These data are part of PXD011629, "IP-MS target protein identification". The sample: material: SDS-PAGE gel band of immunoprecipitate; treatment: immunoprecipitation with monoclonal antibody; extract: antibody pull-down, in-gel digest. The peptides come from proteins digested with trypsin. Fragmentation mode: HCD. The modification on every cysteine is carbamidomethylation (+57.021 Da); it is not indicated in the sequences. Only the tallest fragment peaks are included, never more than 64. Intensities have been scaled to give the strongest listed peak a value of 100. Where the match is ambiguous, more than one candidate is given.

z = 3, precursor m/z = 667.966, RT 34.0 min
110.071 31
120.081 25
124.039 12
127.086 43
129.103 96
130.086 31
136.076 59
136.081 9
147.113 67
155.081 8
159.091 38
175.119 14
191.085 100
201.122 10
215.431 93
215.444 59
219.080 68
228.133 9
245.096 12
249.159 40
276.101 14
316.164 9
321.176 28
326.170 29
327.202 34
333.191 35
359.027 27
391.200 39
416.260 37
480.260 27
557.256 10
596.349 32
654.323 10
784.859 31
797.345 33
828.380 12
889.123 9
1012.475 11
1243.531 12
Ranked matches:
1) M(+15.99)AGASPTKDDSKDSDFWK (0.99)
PTMs: oxidation on M1
Elemental formula: C85H128N22O32S
Share of listed intensity explained: 51%
Backbone bonds with an ion: 9 of 17
Source protein: Protein OS-9 (OS9, Q13438)
Precursor neutral mass: 2000.876 Da
Peak identities: y_1 (147.11), y_2 (333.19), y_3 (480.26), y_6 (797.35), y_8 (1012.48), y_13++ (784.86), y_14++ (828.38), b_2 (219.08), b_3 (276.10), y_1-H2O (129.10), y_1-NH3 (130.09), y_2-NH3 (316.16), b_2-CH4SO (155.08), a_2 (191.09), internal PTK (327.20), internal PTKDD (557.26), Imm-F (120.08), Imm-W (159.09)